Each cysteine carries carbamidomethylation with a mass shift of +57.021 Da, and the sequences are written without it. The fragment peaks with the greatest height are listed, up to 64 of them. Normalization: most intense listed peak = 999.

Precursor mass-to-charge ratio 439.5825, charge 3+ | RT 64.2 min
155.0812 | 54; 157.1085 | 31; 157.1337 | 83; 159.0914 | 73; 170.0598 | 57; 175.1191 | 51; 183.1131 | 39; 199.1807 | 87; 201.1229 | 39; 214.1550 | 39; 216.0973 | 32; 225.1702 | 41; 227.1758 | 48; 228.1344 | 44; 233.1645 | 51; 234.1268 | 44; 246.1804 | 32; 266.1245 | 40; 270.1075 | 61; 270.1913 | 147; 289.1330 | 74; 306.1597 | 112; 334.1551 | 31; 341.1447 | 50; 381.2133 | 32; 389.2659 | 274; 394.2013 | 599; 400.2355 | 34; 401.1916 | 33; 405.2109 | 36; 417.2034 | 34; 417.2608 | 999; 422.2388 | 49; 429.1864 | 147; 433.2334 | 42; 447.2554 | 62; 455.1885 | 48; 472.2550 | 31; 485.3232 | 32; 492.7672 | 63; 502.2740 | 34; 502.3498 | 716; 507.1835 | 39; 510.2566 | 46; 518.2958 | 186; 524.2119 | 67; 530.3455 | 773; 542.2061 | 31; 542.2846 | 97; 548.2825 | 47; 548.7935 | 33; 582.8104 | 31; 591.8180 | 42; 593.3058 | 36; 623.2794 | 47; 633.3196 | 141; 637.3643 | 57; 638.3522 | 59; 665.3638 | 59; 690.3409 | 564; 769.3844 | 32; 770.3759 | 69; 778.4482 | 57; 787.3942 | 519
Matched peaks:
m/z 246.1804: y2 +VK
m/z 447.2554: y4 +NS
m/z 518.2958: y5 +A
m/z 633.3196: y6 +D
m/z 690.3409: y7 +G
m/z 787.3942: y8 +P
m/z 394.2013: y8(2+)
m/z 270.1913: b2 +RI
m/z 417.2608: b3 +F
m/z 530.3455: b4 +I
m/z 492.7672: b9(2+)
m/z 769.3844: y8-H2O
m/z 400.2355: b3-NH3
m/z 389.2659: a3
m/z 502.3498: a4
m/z 155.0812: int(PG)
m/z 270.1075: int(PGD)
m/z 341.1447: int(PGDA)
m/z 455.1885: int(PGDAN)
Putative peptide: RIFIPGDANSVK - near certain, 99%
Chemical formula: C59H97N17O17
Precursor mass error: +0.6 ppm
Matched intensity: 70%
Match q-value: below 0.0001
Organism: Aquifex aeolicus
Likely also present: HGAYLLDKFQK/3 at m/z 440.58, with b3 266.1245, y3 422.2388, b4 429.1864, y5 665.3638, y6 778.4482

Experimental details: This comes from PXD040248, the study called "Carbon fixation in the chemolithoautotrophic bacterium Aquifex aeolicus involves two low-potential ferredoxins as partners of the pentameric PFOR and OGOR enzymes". The sample was sourced from Aquifex aeolicus. Experimental condition: strain: VF5; material: cells; medium: SME mineral medium with H2/CO2 and thiosulfate; time: late exponential phase; extract: soluble fraction. Proteins were digested with trypsin. Instrument used: Q Exactive. Fragmentation used: HCD.